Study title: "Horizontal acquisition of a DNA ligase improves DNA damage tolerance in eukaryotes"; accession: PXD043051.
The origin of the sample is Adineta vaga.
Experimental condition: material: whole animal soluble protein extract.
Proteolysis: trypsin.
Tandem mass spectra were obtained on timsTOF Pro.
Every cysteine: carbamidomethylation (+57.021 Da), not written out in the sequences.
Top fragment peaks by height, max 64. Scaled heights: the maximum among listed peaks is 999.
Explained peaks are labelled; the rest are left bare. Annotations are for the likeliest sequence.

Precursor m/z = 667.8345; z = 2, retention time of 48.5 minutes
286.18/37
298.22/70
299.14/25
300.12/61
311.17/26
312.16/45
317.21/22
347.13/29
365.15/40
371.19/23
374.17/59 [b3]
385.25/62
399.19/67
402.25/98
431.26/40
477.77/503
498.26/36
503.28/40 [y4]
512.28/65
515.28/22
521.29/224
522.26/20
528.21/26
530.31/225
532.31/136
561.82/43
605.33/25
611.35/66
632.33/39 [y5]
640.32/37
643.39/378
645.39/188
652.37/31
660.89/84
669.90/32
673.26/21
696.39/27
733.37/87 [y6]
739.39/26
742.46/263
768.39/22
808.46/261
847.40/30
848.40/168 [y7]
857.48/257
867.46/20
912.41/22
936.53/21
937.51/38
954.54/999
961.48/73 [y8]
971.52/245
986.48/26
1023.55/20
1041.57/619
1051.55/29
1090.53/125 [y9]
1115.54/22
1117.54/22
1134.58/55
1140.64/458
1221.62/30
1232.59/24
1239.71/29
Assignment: LMEIDTELNEK, probability 90%
Modifications: none; Monoisotopic mass: 1333.6435 Da; Precursor mass error: +8.2 ppm; Matched intensity: 9%; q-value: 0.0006; Observed mass: 1333.654 Da; Order not fixed by the main ion series: L1-M2, L8-K11